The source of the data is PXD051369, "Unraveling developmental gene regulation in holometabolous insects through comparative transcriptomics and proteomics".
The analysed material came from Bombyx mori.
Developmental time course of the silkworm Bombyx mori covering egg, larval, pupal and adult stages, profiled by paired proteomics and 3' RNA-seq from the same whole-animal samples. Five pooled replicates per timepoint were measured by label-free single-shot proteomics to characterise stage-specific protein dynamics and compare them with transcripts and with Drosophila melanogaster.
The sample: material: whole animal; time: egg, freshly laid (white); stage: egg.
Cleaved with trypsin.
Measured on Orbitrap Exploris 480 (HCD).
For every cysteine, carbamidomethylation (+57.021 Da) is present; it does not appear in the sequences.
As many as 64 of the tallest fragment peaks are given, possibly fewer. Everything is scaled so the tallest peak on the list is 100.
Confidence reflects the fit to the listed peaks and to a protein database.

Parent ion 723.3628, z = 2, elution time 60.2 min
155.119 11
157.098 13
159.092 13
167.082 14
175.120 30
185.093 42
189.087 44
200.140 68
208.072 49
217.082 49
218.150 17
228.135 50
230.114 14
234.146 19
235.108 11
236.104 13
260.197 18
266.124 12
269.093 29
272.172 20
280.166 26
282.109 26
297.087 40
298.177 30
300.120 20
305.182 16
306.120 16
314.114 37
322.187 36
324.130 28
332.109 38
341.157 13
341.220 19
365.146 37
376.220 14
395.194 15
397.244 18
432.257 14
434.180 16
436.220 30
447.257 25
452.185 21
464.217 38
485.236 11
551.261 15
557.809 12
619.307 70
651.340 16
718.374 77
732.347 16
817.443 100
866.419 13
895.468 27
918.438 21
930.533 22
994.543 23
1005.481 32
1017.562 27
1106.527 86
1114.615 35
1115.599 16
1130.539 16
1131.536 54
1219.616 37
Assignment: SEDPSIVVGDAAASK
Reliability: 0.99
Modified residues: none; Chemical formula: C60H100N16O25; Precursor error: +4.5 ppm; Matched intensity: 38%; Bonds covered: 11 of 14; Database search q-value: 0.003; Organism: Bombyx mori; Residues whose order the peaks leave open: S1-E2, G9-D10, S14-K15
Annotation: 234.15 = y2; 305.18 = y3; 376.22 = y4; 447.26 = y5; 619.31 = y7; 718.37 = y8; 817.44 = y9; 930.53 = y10; 1017.56 = y11; 1114.62 = y12; 557.81 = y12 2+; 217.08 = b2; 332.11 = b3; 866.42 = b9-H2O; 189.09 = a2; 230.11 = internal AAS; 280.17 = internal PSI-H2O; 282.11 = internal DPS-H2O; 298.18 = internal PSI; 300.12 = internal DPS; 397.24 = internal PSIV